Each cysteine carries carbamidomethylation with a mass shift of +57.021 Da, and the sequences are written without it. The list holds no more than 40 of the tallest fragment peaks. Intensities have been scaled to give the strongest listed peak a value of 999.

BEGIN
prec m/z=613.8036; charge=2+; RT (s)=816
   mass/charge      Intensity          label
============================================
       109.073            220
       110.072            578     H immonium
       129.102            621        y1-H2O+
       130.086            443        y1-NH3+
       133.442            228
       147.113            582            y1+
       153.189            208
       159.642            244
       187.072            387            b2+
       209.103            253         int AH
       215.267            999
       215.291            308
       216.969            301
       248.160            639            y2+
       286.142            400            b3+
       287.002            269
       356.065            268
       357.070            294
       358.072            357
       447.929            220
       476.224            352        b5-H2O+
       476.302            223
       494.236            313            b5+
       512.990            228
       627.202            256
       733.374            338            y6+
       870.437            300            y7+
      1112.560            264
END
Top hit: EGVAHIENETK
Est. probability: 99%
Competing matches: n/a
Molecular formula: C51H83N15O20
Precursor error: -1.0 ppm
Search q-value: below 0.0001
Organism: Mycobacterium tuberculosis
Neutral mass: 1225.593 Da
Order taken from the database: E1-G2, I6-E9

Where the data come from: Sample: Mycobacterium tuberculosis. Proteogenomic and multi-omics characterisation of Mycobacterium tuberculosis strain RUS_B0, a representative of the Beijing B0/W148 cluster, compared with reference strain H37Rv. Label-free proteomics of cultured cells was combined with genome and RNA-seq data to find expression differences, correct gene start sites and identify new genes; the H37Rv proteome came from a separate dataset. Cells grown statically in Middlebrook 7H9 with OADC, bead-beating lysis, SDS/DTT, 1D SDS-PAGE, in-gel trypsin digestion (fractionated or total load), C18 cleanup; nano-LC C18 with Q Exactive HF, data-dependent top-25 HCD. Proteolysis was carried out with trypsin.